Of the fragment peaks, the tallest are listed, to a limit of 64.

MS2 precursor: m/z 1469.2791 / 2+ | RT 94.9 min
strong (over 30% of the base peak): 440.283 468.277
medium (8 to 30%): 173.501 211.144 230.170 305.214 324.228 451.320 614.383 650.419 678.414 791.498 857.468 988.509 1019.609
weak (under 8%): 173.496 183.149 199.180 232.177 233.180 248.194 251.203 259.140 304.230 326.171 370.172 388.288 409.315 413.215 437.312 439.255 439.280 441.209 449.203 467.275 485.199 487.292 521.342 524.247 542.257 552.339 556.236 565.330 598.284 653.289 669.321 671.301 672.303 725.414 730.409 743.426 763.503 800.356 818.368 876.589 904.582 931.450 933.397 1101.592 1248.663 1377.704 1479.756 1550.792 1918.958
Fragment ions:
451.320 → y1 +K(tmtpro)
614.383 → y2 +Y
743.426 → y3 +E
857.468 → y4 +N
988.509 → y5 +M
1101.592 → y6 +I
1248.663 → y7 +F
1377.704 → y8 +E
1918.958 → y14
468.277 → b1 +(tmtpro)-Y
565.330 → b2 +P
678.414 → b3 +L
791.498 → b4 +I
904.582 → b5 +I
1019.609 → b6 +D
725.414 → y3-H2O
440.283 → a1
650.419 → a3
763.503 → a4
876.589 → a5
183.149 → int. PL-CO
211.144 → int. PL
324.228 → int. PLI
326.171 → int. IDP
370.172 → int. PSGQ
437.312 → int. PLII
439.255 → int. IIDP
441.209 → int. PSGQA
449.203 → int. ATEF
542.257 → int. PSGQAT
552.339 → int. PLIID
305.214 → tag ion
Peptide call: (tmtpro)-YPLIIDPSGQATEFIMNEYK(tmtpro) (99%)
PTMs: a TMTpro tag on the N-terminus and a TMTpro tag on K20
Molecular formula: C123[13C]14H211N25[15N]4O39S
Theoretical neutral mass: 2936.5491 Da
Precursor mass error: -1.8 ppm
Bonds covered: 14 of 19
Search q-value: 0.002
Order not fixed by the main ion series: P7-T12

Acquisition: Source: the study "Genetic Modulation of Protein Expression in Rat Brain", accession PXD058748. The analysed material came from Rattus norvegicus. Sample details: material: whole brain. Digestion: trypsin. Tandem mass spectra were obtained on Orbitrap Fusion by means of HCD fragmentation.